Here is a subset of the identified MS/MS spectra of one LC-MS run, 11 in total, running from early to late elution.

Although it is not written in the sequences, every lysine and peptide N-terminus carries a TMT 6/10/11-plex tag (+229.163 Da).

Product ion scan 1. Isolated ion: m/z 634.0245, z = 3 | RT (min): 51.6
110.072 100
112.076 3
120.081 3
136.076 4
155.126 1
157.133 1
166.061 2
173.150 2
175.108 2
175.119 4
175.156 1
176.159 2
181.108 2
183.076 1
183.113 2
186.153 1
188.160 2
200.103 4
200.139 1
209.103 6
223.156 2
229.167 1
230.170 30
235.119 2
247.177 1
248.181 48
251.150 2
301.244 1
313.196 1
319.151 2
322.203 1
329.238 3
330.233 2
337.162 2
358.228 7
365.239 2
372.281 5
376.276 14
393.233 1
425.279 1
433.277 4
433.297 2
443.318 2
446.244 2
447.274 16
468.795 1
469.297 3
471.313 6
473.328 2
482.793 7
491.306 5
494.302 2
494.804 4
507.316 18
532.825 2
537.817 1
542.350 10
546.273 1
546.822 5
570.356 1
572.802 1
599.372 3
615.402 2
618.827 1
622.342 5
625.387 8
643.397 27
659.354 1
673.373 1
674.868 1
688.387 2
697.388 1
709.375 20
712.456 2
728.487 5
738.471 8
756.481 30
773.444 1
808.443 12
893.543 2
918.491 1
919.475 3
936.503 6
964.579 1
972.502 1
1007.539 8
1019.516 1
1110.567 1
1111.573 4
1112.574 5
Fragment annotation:
110.072,Imm-H
181.108,int(HA-CO)
200.103,int(AQ)
209.103,int(HA)
223.156,int(LH-CO)
230.170,whole tag
251.150,int(LH)
330.233,a1
337.162,int(HAQ)
358.228,b1
376.276,y1
443.318,a2
447.274,b6^2
471.313,b2
482.793,b7^2
507.316,y2
537.817,b8-H2O^2
542.350,b3
546.822,b8^2
572.802,y8^2
615.402,a4
622.342,y3
625.387,b4-H2O
643.397,b4
688.387,b11-H2O^2
697.388,b11^2
709.375,y4
728.487,a5
738.471,b5-H2O
756.481,b5
808.443,y5
893.543,b6
918.491,y6-H2O
919.475,y6-NH3
936.503,y6
964.579,b7
1007.539,y7
Sequences that fit:
* QIATLHAQVSDMK [99%]
Calculated mass: 1899.0654 Da

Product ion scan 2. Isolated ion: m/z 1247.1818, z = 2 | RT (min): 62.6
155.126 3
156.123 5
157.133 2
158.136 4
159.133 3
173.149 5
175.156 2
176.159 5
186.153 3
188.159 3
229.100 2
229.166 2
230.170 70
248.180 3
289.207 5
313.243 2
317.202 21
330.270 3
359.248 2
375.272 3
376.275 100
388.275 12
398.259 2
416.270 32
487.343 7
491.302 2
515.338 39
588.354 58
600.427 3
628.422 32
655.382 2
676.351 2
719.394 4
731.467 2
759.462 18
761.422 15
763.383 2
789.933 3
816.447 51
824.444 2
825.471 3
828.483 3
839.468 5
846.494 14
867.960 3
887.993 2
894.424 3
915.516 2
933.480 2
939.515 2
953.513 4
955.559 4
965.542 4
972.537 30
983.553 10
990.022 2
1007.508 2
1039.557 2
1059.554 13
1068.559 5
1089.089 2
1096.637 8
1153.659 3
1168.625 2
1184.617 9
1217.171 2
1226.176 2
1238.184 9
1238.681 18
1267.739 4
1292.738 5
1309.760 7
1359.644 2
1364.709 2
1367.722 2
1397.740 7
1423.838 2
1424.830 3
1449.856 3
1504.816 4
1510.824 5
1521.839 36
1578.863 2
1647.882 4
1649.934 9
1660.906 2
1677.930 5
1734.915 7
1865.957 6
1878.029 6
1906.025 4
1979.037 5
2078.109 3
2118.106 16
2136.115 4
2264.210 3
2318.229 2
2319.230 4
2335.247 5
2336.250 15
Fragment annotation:
229.100,int(PM)
230.170,whole tag
289.207,a1
317.202,b1
359.248,y1-NH3
376.275,y1
388.275,a2
398.259,b2-H2O
416.270,b2
487.343,a3
491.302,y2
515.338,b3
588.354,y3
600.427,a4
628.422,b4
655.382,b10^2
719.394,y4
731.467,a5
759.462,b5
761.422,b12^2
789.933,b13^2
816.447,y5
824.444,y13^2
828.483,b6-H2O
839.468,b14^2
846.494,b6
867.960,y14^2
887.993,b15^2
915.516,y6
933.480,y15^2
953.513,b16^2
955.559,a7
965.542,b7-H2O
972.537,y7
983.553,b7
990.022,y16^2
1039.557,y17^2
1059.554,b18^2
1089.089,y18^2
1096.637,b8
1153.659,b9
1184.617,y9
1238.184,precursor-H2O^2
1238.681,precursor-NH3^2
1292.738,b10-NH3
1309.760,b10
1397.740,y11
1504.816,b12-NH3
1510.824,y12
1521.839,b12
1578.863,b13
1647.882,y13
1649.934,a14
1660.906,b14-NH3
1677.930,b14
1734.915,y14
1865.957,y15
1878.029,a16
1906.025,b16
1979.037,y16
2078.109,y17
2118.106,b18
Sequences that fit:
* SVVLMSHLGRPDGVPMPDK [99%]
Calculated mass: 2492.3649 Da

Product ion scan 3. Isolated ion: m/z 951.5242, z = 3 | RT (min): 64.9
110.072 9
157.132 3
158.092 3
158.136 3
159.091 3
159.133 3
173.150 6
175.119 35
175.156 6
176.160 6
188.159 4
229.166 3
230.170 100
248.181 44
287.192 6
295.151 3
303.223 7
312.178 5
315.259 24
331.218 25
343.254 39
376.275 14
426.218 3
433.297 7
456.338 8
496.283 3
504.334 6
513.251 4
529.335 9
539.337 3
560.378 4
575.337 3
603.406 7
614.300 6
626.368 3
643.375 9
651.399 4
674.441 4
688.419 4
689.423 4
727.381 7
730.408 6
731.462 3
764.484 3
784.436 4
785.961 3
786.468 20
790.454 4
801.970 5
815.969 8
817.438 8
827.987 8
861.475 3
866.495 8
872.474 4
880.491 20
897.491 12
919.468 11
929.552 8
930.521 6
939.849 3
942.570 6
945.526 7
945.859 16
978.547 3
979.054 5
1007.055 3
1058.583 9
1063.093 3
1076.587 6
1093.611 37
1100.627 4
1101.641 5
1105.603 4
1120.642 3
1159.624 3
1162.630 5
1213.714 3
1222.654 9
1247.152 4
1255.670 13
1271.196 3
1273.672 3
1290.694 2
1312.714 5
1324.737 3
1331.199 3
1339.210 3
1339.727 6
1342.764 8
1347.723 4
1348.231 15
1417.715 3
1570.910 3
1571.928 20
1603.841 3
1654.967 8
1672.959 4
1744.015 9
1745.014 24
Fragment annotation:
110.072,Imm-H
158.092,y1-NH3
159.091,Imm-W
175.119,y1
230.170,whole tag
295.151,y2-NH3
312.178,y2
315.259,a1
343.254,b1
426.218,y3
513.251,y4
529.335,b2
614.300,y5
643.375,b3
727.381,y6
730.408,b4
790.454,y12^2
815.969,b10^2
817.438,b5
880.491,b11^2
897.491,y8
930.521,b6
945.526,precursor-H2O^3
945.859,precursor-NH3^3
978.547,b13^2
979.054,b13^2 iso1
1007.055,b14^2
1058.583,b7
1076.587,y10-NH3
1093.611,y10
1105.603,y18^2
1159.624,b8
1162.630,y19^2
1222.654,y11
1247.152,y20-NH3^2
1255.670,y20^2
1271.196,b19^2
1273.672,b9
1339.727,b20^2
Sequences that fit:
* IWNSSLQTNKEPVGILTSNHR [99%]
Calculated mass: 2851.5710 Da

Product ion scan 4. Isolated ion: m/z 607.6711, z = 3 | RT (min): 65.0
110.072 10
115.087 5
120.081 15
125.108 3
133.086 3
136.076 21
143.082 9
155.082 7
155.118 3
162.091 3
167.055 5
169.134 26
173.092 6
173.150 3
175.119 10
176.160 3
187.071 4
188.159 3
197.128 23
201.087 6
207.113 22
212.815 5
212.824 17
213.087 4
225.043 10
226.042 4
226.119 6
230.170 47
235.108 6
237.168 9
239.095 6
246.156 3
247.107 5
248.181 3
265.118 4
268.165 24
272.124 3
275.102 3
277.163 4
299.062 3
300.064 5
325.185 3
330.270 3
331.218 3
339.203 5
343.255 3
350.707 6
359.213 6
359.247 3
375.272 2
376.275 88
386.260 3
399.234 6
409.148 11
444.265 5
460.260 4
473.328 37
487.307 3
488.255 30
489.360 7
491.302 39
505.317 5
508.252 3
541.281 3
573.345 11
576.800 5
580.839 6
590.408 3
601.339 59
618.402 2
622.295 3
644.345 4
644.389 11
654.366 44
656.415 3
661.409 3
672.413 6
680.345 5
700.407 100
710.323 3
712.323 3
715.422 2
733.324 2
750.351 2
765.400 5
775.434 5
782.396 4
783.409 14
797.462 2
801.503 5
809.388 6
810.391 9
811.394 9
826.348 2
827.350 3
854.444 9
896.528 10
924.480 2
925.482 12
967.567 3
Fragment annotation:
115.087,int(AA-CO)
136.076,Imm-Y
143.082,int(AA)
169.134,int(VP-CO)
173.092,int(AE-CO)
197.128,int(VP)
201.087,int(AE)
230.170,whole tag
246.156,y2^2
268.165,int(PVA)
272.124,int(AAE)
331.218,a1
339.203,int(PVAA)
359.213,b1
359.247,y1-NH3
376.275,y1
460.260,a2
488.255,b2
491.302,y2
573.345,a3
601.339,b3
654.366,y3
672.413,a4
700.407,b4
765.400,y4-H2O
783.409,y4
797.462,b5
854.444,y5
896.528,b6
925.482,y6
967.567,b7
Sequences that fit:
* EEIVPVAAEYDK [99%]
Calculated mass: 1819.9973 Da

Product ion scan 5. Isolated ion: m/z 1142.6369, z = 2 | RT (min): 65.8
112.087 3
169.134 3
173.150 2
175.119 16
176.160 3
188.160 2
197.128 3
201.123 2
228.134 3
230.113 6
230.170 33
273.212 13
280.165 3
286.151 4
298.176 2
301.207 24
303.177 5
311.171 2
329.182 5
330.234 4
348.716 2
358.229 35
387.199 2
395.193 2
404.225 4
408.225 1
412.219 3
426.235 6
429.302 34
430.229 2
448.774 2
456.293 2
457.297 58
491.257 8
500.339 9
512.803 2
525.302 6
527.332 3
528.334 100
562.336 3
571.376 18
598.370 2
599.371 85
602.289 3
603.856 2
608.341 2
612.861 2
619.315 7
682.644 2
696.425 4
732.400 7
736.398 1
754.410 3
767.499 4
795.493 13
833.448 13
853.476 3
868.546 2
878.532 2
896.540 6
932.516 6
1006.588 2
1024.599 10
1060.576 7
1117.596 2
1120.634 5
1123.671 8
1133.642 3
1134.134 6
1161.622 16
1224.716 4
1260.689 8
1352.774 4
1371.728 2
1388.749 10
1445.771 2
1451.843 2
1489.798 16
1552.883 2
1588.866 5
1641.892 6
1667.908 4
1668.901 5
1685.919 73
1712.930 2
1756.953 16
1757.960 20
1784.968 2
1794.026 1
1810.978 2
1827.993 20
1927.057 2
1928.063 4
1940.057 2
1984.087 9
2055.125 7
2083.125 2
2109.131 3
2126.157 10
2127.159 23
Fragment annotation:
112.087,Imm-R-NH3
169.134,int(PV-CO)
175.119,y1
197.128,int(PV)
201.123,int(VT)
228.134,int(QV)
230.113,int(TQ)
230.170,whole tag
273.212,a1
280.165,int(PVT-H2O)
286.151,y2-NH3
298.176,int(PVT)
301.207,b1
303.177,y2
311.171,int(VTQ-H2O)
329.182,int(VTQ)
330.234,a2
358.229,b2
387.199,y3-NH3
404.225,y3
426.235,int(PVTQ)
429.302,a3
430.229,int(TQVT)
457.297,b3
491.257,y4
500.339,a4
525.302,int(PVTQV)
528.334,b4
571.376,a5
599.371,b5
602.289,y5-NH3
619.315,y5
696.425,b6
732.400,y6
736.398,y13-H2O^2
767.499,a7
795.493,b7
833.448,y7
868.546,a8
878.532,b8-H2O
896.540,b8
932.516,y8
1006.588,b9-H2O
1024.599,b9
1060.576,y9
1123.671,b10
1133.642,precursor-H2O^2
1134.134,precursor-NH3^2
1161.622,y10
1224.716,b11
1260.689,y11
1352.774,b12
1371.728,y12-NH3
1388.749,y12
1451.843,b13
1489.798,y13
1552.883,b14
1588.866,y14
1667.908,y15-H2O
1668.901,y15-NH3
1685.919,y15
1756.953,y16
1757.960,y16 iso1
1794.026,b16
1810.978,y17-NH3
1827.993,y17
1927.057,y18
1928.063,y18 iso1
1984.087,y19
Sequences that fit:
* AGVAAPVTQVTQVTLQSTQR [99%]
Calculated mass: 2283.2749 Da

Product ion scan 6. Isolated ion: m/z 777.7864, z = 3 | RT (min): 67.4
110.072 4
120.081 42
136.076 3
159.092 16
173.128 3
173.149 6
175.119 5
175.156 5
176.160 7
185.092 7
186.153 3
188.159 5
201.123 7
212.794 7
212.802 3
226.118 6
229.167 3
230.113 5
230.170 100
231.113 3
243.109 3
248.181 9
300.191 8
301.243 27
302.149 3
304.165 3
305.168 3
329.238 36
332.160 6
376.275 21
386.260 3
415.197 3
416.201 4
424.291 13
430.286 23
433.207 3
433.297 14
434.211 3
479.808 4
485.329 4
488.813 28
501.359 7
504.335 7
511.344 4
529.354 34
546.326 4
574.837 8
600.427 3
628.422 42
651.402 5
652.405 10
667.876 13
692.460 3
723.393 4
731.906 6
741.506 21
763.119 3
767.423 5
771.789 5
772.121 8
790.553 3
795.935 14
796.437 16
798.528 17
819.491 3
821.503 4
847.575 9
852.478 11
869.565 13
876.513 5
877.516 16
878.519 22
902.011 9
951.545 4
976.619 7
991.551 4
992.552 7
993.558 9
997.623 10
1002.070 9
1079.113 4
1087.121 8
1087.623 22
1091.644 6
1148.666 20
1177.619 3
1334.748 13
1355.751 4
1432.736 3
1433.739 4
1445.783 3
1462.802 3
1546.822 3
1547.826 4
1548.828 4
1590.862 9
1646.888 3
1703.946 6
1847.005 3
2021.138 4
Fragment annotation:
159.092,Imm-W
173.128,int(TV-CO)
201.123,int(TV)
230.170,whole tag
300.191,int(TVV)
301.243,a1
329.238,b1
376.275,y1
424.291,y4^2
430.286,b2
433.297,y2
479.808,y5-H2O^2
488.813,y5^2
501.359,a3
511.344,b3-H2O
529.354,b3
546.326,y6^2
574.837,y7^2
600.427,a4
628.422,b4
667.876,y8^2
723.393,y9-NH3^2
731.906,y9^2
741.506,b5
767.423,y10^2
771.789,precursor-H2O^3
772.121,precursor-NH3^3
790.553,y3
795.935,y11^2
796.437,y11^2 iso1
798.528,b6
847.575,y4
852.478,y12^2
869.565,b7
902.011,y13^2
951.545,y14^2
976.619,y5
993.558,y15-NH3^2
997.623,b8
1002.070,y15^2
1091.644,y6
1148.666,y7
1334.748,y8
1355.751,b11
1445.783,y9-NH3
1462.802,y9
1590.862,y11
1703.946,y12
Sequences that fit:
* VTVVLGAQWGDEGKGK [99%]
Calculated mass: 2330.3567 Da

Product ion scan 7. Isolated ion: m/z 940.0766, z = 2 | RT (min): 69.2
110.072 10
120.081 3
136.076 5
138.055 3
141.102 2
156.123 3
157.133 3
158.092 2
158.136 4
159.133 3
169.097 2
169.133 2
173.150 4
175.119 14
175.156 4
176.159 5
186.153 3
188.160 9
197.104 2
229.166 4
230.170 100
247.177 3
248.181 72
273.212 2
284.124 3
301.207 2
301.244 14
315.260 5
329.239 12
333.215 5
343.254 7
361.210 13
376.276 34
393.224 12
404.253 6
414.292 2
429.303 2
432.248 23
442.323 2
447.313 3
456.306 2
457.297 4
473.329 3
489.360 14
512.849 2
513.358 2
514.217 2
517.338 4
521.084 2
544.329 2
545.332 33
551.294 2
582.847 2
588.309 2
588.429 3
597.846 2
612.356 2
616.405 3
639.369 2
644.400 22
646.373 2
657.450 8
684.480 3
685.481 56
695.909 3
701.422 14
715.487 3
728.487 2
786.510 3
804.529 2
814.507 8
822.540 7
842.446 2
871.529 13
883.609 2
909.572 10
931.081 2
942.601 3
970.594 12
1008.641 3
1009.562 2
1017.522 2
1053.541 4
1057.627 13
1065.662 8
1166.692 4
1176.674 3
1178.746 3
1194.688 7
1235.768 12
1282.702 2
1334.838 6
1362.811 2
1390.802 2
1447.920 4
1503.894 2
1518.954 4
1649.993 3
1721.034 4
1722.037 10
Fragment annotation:
110.072,Imm-H
230.170,whole tag
333.215,a1
361.210,b1
376.276,y1
404.253,a2
432.248,b2
489.360,y2
517.338,a3
545.332,b3
588.429,y3
597.846,b10^2
616.405,a4
644.400,b4
646.373,b11^2
685.481,y4
695.909,b12^2
701.422,b5
786.510,a6
814.507,b6
822.540,y5
871.529,b7
909.572,y6
931.081,precursor-H2O^2
942.601,a8
970.594,b8
1008.641,y7
1057.627,b9
1065.662,y8
1166.692,a10
1176.674,b10-H2O
1178.746,y9
1194.688,b10
1235.768,y10
1334.838,y11
1362.811,a12
1390.802,b12
1447.920,y12
1503.894,b13
1518.954,y13
Sequences that fit:
* MALVGLGVSHPVLK [99%]
Calculated mass: 1878.1531 Da

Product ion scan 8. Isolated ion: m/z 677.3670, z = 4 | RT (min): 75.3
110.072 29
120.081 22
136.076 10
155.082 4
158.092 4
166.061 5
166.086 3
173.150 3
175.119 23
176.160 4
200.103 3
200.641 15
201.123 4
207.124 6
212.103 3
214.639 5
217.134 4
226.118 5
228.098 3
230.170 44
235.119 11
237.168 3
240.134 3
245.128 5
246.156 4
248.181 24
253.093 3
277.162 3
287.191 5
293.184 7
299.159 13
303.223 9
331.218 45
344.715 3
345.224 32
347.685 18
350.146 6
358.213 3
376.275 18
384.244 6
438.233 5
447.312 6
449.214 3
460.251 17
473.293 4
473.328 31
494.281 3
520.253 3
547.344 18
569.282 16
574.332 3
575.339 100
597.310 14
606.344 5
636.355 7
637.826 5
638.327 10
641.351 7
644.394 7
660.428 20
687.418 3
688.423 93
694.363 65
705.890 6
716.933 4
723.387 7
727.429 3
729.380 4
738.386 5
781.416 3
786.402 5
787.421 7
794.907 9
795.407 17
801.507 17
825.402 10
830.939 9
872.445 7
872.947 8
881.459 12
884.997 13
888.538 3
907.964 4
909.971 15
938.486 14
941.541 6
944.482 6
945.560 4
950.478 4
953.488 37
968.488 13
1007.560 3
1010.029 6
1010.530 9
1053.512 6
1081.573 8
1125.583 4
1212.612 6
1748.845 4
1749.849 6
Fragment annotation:
110.072,Imm-H
120.081,Imm-F
136.076,Imm-Y
158.092,y1-NH3
175.119,y1
201.123,int(LS)
207.124,int(PH-CO)
217.134,int(PF-CO)
230.170,whole tag
235.119,int(PH)
245.128,int(PF)
246.156,y2
253.093,int(HD)
299.159,y5^2
303.223,a1
331.218,b1
345.224,y3
347.685,y6^2
350.146,int(PHD)
358.213,int(PFL)
449.214,int(PHDV)
460.251,y4
473.293,int(KD)
520.253,int(PHDVA)
547.344,a3
575.339,b3
597.310,y5
636.355,int(YKD)
660.428,a4
688.423,b4
694.363,y6
705.890,y10^2
723.387,int(SYKD)
787.421,y11^2
801.507,b5
825.402,y7
830.939,y12^2
872.947,y13-NH3^2
881.459,y13^2
884.997,b12^2
888.538,b6
909.971,y14^2
938.486,y8
941.541,b13^2
944.482,y15-H2O^2
945.560,b7
953.488,y15^2
1010.029,y16^2
1010.530,y16^2 iso1
1053.512,y9
Sequences that fit:
* TPFLLSGTSYKDLMPHDVAR [99%]
Calculated mass: 2705.4617 Da

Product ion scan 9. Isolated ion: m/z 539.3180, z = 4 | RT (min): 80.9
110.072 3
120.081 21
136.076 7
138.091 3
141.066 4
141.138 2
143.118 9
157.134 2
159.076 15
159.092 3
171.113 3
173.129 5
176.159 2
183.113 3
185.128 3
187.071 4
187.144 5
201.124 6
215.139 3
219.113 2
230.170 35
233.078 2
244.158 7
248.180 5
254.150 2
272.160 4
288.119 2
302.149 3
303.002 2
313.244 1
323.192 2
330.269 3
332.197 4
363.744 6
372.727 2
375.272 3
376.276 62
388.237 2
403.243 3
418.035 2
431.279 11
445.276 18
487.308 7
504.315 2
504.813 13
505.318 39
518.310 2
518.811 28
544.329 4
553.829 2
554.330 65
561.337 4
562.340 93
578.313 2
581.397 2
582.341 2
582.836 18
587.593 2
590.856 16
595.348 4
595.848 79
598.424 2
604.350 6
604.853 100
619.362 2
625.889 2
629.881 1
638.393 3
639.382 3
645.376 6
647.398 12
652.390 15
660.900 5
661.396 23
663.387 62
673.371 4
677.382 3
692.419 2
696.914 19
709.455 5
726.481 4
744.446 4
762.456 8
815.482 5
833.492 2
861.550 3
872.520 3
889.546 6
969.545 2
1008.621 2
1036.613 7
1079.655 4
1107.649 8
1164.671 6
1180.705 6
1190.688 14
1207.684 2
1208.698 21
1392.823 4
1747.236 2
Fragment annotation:
120.081,Imm-F
136.076,Imm-Y
141.066,int(TG-H2O)
143.118,int(AV-CO)
157.134,int(IA-CO)
159.076,int(TG)
171.113,int(AV)
173.129,int(VT-CO)
183.113,int(VT-H2O)
185.128,int(IA)
187.071,int(GE)
187.144,int(TI-CO)
201.124,int(VT)
215.139,int(TI)
219.113,int(FA)
230.170,whole tag
244.158,y2-H2O^2
254.150,int(AVT-H2O)
272.160,int(AVT)
288.119,int(TGE)
323.192,y4-H2O^2
332.197,y4^2
363.744,b4^2
372.727,y5-H2O^2
376.276,y1
445.276,b5^2
487.308,y2-H2O
505.318,y2
518.811,b6^2
544.329,y3-H2O
554.330,b7^2
562.340,y3
581.397,b3-NH3
595.848,b8-H2O^2
598.424,b3
604.853,b8^2
645.376,y4-H2O
652.390,b9-H2O^2
661.396,b9^2
663.387,y4
696.914,b10^2
709.455,b4-NH3
726.481,b4
744.446,y5-H2O
762.456,y5
815.482,y6-H2O
833.492,y6
861.550,a5
872.520,b5-NH3
889.546,b5
1008.621,a6
1036.613,b6
1079.655,a7
1107.649,b7
1180.705,a8
1190.688,b8-H2O
1208.698,b8
1392.823,b10
Sequences that fit:
* RVIQYFATIAVTGEK [99%]
Calculated mass: 2153.2614 Da

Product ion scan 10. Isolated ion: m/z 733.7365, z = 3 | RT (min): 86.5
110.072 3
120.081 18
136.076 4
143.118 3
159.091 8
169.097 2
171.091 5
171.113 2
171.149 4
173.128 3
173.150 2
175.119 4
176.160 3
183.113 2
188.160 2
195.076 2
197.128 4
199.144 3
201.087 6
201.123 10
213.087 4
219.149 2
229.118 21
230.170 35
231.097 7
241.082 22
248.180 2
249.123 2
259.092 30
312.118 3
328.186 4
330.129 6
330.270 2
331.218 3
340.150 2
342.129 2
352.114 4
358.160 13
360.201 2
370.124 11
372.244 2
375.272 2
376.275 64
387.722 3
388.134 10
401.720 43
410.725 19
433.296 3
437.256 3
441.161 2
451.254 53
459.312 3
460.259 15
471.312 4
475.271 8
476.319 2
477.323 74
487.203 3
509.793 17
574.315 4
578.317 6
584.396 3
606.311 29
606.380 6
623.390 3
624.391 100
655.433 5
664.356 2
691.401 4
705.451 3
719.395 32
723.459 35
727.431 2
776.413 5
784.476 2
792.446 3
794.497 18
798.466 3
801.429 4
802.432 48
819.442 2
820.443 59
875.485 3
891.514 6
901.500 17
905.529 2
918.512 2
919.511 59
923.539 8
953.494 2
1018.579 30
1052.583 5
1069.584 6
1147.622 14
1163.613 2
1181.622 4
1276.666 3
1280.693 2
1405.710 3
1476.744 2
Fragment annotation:
120.081,Imm-F
143.118,int(AV-CO)
171.113,int(AV)
171.149,int(VV-CO)
173.128,int(TV-CO)
183.113,int(TV-H2O)
199.144,int(VV)
201.087,int(EA)
201.123,int(TV)
229.118,int(VE)
230.170,whole tag
231.097,int(EE-CO)
241.082,int(EE-H2O)
249.123,int(FT)
259.092,int(EE)
312.118,int(EEA-H2O)
328.186,int(VVE)
330.129,int(EEA)
331.218,b1
340.150,int(VEE-H2O)
358.160,int(VEE)
370.124,int(EEE-H2O)
376.275,y1
388.134,int(EEE)
459.312,y2-H2O
475.271,b3
477.323,y2
487.203,int(VEEE)
578.317,a4
606.311,b4
606.380,y3-H2O
624.391,y3
691.401,a5
705.451,y4-H2O
719.395,b5
723.459,y4
792.446,a6
794.497,y5
802.432,b6-H2O
820.443,b6
891.514,a7
901.500,b7-H2O
905.529,y6-H2O
919.511,b7
923.539,y6
1018.579,b8
1052.583,y7
1147.622,b9
1163.613,y8-H2O
1181.622,y8
1276.666,b10
1280.693,y9
1405.710,b11
1476.744,b12
Sequences that fit:
* TSGMLTVVEEEAVFTK [99%]
Calculated mass: 2198.1910 Da

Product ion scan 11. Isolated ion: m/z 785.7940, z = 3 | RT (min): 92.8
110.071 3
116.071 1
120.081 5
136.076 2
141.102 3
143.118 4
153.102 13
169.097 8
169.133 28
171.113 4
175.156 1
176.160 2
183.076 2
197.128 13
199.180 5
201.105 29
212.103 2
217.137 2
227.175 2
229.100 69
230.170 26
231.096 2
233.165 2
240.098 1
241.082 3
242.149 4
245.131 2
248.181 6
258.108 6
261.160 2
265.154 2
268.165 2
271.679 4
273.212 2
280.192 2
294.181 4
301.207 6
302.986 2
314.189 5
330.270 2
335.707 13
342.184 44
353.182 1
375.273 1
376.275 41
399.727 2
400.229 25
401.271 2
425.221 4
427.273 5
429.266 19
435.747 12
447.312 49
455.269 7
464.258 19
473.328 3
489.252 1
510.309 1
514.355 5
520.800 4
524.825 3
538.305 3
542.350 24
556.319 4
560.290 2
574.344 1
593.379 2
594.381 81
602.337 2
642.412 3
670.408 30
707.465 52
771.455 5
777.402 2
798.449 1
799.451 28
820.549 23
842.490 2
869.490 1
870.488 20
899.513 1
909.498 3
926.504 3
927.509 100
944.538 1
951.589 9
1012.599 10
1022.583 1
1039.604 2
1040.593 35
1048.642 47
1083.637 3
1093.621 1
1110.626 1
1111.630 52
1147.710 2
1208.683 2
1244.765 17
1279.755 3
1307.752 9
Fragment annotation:
120.081,Imm-F
141.102,int(AP-CO)
143.118,int(GL-CO)
169.097,int(AP)
169.133,int(PV-CO)
171.113,int(GL)
197.128,int(PV)
199.180,int(II-CO)
201.105,int(PM-CO)
217.137,int(MI-CO)
227.175,int(II)
229.100,int(PM)
230.170,whole tag
233.165,int(IF-CO)
240.098,int(QE-H2O)
242.149,int(QL)
245.131,int(MI)
258.108,int(QE)
261.160,int(IF)
268.165,int(APV)
273.212,a1
294.181,int(PVP)
301.207,b1
342.184,int(PMI)
376.275,y1
401.271,a2
425.221,int(PVPM)
429.266,b2
447.312,y2
455.269,int(PMII)
514.355,a3
524.825,y7^2
538.305,int(PVPMI)
542.350,b3
594.381,y3
602.337,int(PMIIF)
642.412,a4
670.408,b4
707.465,y4
771.455,a5
799.451,b5
820.549,y5
842.490,a6
870.488,b6
899.513,a7
909.498,b7-H2O
927.509,b7
951.589,y6
1012.599,a8
1022.583,b8-H2O
1040.593,b8
1048.642,y7
1083.637,a9
1093.621,b9-H2O
1111.630,b9
1147.710,y8
1208.683,b10
1244.765,y9
1279.755,a11
1307.752,b11
Sequences that fit:
* AQLQEAGLAPVPMIIFAK [99%]
Calculated mass: 2354.3802 Da

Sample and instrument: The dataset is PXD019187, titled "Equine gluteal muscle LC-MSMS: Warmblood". Species of origin: Equus caballus. Experimental condition: strain: Warmblood; material: gluteus medius muscle; mixed groups: myofibrillar myopathy and control horses in one TMT10 set; extract: RIPA buffer protein extract, tryptic peptides. For digestion, trypsin was used. Measured on Q Exactive HF.